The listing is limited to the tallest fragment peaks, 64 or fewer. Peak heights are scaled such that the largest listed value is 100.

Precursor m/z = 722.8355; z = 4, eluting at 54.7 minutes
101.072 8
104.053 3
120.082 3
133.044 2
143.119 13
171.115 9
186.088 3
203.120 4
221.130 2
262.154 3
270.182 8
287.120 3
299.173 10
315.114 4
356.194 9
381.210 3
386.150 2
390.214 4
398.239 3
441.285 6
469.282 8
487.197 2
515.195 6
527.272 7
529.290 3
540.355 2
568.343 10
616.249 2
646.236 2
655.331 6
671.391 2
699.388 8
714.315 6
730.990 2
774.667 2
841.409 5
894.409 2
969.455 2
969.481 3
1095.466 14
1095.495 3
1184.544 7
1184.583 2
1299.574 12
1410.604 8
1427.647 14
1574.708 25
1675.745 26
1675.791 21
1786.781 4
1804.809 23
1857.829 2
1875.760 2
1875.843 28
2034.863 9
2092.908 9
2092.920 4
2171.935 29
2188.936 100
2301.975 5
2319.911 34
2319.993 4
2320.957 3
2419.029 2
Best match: GIQGIVMPGC[+57.0215]AETFQDSQQWQHQSR (99%)
Formula: C122H186N38O40S2 | Monoisotopic mass: 2887.3130 Da | Measured neutral mass: 2887.313 Da | Order not shown by the fragments: G1-I2, G9-C10, S17-Q18, S24-R25
Fragment annotation: {"262.154": "y2", "390.214": "y3", "527.272": "y4", "655.331": "y5", "841.409": "y6", "969.455": "y7", "1184.544": "y9", "1299.574": "y10", "1427.647": "y11", "714.315": "y11++", "1574.708": "y12", "1675.745": "y13", "1804.809": "y14", "1875.843": "y15", "2092.908": "y17", "1095.466": "y18++", "2320.957": "y19", "171.115": "b2", "299.173": "b3", "356.194": "b4", "469.282": "b5", "568.343": "b6", "699.388": "b7", "1410.604": "y11-NH3", "1786.781": "y14-H2O", "1857.829": "y15-H2O", "2171.935": "y18-H2O", "143.119": "a2", "441.285": "a5", "540.355": "a6", "671.391": "a7", "186.088": "int(QG)", "270.182": "int(GIV)", "315.114": "int(PGC[+57.0215])", "386.150": "int(PGC[+57.0215]A)", "398.239": "int(QGIV)", "515.195": "int(PGC[+57.0215]AE)", "101.072": "immonium Q", "104.053": "immonium M", "120.082": "immonium F", "133.044": "immonium C(cam)"}

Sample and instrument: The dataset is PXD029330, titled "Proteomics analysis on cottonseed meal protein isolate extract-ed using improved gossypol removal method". Organism: Gossypium hirsutum. The study developed an alkaline extraction with an acidified ethanol gossypol-removal step to make a cottonseed meal protein isolate fit for human food. Label-free shotgun proteomics compared the isolate before and after gossypol removal, with three biological replicates each. Digestibility fractions from an in vitro pepsin and trypsin/chymotrypsin assay were also profiled. The sample: material: cottonseed meal protein isolate; treatment: gossypol removal (phosphoric acid in ethanol). The sample was digested using trypsin. Measured on TripleTOF 6600.